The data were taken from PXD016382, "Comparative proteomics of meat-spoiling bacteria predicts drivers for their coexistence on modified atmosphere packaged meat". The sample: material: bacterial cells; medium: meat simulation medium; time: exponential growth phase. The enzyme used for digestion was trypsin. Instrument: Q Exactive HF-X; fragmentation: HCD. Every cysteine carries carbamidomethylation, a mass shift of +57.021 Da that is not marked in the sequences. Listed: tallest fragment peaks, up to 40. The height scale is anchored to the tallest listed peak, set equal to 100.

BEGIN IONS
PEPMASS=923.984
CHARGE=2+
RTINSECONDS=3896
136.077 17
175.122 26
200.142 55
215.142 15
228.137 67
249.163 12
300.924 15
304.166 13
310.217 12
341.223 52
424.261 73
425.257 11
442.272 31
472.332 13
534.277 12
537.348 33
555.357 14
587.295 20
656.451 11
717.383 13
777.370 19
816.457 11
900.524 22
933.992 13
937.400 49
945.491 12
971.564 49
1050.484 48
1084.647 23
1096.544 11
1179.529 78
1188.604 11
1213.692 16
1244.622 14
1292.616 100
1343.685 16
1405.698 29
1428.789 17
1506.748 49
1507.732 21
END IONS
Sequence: NLLTILEICNEMVER, 99%
Modifications: only the fixed ones
Chemical formula: C78H135N21O26S2
Theoretical neutral mass: 1845.9329 Da
Matched intensity: 68%
Bonds covered: 11 of 14
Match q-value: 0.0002
From protein: DNA polymerase III PolC-type (polC, A0AAW9JNV0)
Position in protein: 1343-1357
Species: Carnobacterium maltaromaticum
Observed mass: 1845.953 Da
Stretches of unproven order: N1-L2, N10-E11, M12-V13
Ions assigned:
mz,ion
175.122,y1
200.142,a2
215.142,int. LT
228.137,b2
304.166,y2
341.223,b3
424.261,b4-H2O
442.272,b4
534.277,y4
537.348,b5-H2O
555.357,b5
777.370,y6
937.400,y7
1050.484,y8
1179.529,y9
1292.616,y10
1405.698,y11
1506.748,y12
Likely also present: VRDFAQVEGNGAVSQEIADEALALLR (3+, m/z 924.49): y4 472.332, y6 656.451, y8 900.524, b8 945.491, y9 971.564, y10 1084.647, y11 1213.692, b12 1244.622, b13 1343.685, y13 1428.789